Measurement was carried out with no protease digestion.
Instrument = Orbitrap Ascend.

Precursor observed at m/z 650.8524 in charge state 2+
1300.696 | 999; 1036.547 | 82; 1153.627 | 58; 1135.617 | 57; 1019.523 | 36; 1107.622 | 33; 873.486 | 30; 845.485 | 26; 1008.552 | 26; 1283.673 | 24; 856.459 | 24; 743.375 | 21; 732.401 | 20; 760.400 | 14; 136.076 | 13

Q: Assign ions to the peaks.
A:
- 136.076: Imm-Y
- 732.401: a(5)
- 743.375: b(5)-NH3
- 760.400: b(5)
- 845.485: a(6)
- 856.459: b(6)-NH3
- 873.486: b(6)
- 1008.552: a(7)
- 1019.523: b(7)-NH3
- 1036.547: b(7)
- 1107.622: a(8)
- 1135.617: b(8)
- 1300.696: precursor

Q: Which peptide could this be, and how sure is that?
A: RRWNFIYVF
Conf.: firm
Alternative assignments: none